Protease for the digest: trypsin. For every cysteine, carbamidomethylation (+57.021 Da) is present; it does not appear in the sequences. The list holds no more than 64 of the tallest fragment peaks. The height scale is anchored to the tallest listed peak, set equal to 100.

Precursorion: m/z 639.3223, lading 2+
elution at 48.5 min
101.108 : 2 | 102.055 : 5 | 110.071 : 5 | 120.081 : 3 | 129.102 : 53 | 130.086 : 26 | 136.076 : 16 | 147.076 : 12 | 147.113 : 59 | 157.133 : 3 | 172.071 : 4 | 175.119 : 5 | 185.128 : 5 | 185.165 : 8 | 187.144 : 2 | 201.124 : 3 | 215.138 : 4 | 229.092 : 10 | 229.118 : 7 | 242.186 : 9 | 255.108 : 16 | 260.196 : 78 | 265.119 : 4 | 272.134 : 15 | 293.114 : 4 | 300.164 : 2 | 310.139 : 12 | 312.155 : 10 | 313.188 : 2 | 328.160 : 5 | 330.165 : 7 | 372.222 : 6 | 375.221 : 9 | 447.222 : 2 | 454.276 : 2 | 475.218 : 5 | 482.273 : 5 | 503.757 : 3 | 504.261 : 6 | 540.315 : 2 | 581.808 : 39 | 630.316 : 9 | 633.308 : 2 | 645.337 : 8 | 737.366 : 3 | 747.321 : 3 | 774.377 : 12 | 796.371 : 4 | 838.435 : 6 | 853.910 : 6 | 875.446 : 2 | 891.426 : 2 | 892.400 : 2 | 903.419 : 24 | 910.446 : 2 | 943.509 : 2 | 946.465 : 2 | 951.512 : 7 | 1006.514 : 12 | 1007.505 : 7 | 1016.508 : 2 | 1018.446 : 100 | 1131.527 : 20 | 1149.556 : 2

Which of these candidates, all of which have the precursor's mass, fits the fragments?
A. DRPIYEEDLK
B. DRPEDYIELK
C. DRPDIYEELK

A; DRPIYEEDLK. Per candidate, the matched b and y ions number 16 for A, 8 for B and 8 for C.

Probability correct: 99%
Peak annotations: 1018.446 (b8); 260.196 (y2); 147.113 (y1); 129.102 (y1-H2O); 581.808 (y9++); 130.086 (y1-NH3); 903.419 (b7); 1131.527 (b9); 255.108 (b2-NH3); 136.076 (Y immonium); 272.134 (b2); 774.377 (b6); 1006.514 (y8); 375.221 (y3); 242.186 (y2-H2O); 630.316 (precursor-H2O++); 645.337 (b5); 229.118 (int DL); 504.261 (y4); 482.273 (b4); 102.055 (E immonium); 293.114 (int YE); 796.371 (y6); 265.119 (int YE-CO); 201.124 (int DL-CO); 503.757 (y8++); 747.321 (int PIYEED); 633.308 (y5); 454.276 (a4); 101.108 (K immonium)